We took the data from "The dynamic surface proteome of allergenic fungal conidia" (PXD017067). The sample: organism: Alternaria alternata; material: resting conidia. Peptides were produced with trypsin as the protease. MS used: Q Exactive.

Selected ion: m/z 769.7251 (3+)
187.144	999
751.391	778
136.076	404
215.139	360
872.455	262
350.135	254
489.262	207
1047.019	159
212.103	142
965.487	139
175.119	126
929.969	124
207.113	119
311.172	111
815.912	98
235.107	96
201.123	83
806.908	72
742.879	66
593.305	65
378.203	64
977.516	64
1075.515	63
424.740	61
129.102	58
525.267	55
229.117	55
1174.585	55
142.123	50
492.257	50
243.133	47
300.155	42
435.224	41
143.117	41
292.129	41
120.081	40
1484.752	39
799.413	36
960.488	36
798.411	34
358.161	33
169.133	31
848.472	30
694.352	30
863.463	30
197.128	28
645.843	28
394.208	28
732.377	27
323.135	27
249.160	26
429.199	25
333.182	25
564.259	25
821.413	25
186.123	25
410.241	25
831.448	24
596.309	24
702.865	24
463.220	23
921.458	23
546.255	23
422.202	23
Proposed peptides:
#1 TIYADLEPNVVDEVRTGPYR [99%]
Molecular formula: C102H159N27O34 | Theoretical neutral mass: 2306.1543 Da | Precursor mass error: -0.3 ppm | Share of listed intensity explained: 90% | Cleavages seen: 14 of 19 | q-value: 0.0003
Matched peaks:
187.144 → a2
751.391 → y13^2
136.076 → imm Y
215.139 → b2
872.455 → y15^2
350.135 → YAD internal
489.262 → y8^2
1047.019 → y18^2
212.103 → PN internal
965.487 → y17^2
175.119 → y1
929.969 → y16^2
207.113 → YA-28 internal
311.172 → PNV internal
815.912 → y14^2
235.107 → YA internal
201.123 → DL-28 internal
806.908 → y14-18^2
742.879 → y13-17^2
593.305 → y5
378.203 → b3
977.516 → y8
1075.515 → y9-17
424.740 → y7^2
525.267 → PNVVD internal
229.117 → DL internal
1174.585 → y10-17
492.257 → y4
243.133 → LE internal
300.155 → ADL internal
1484.752 → y13-17
960.488 → y8-17
358.161 → DLE internal
848.472 → y7
694.352 → y12-17^2
197.128 → b2-18
645.843 → y11^2
732.377 → y6-17
429.199 → ADLE internal
410.241 → PNVV internal
831.448 → y7-17
596.309 → y10^2
702.865 → y12^2
463.220 → IYAD internal
921.458 → y16-17^2
546.255 → b5-18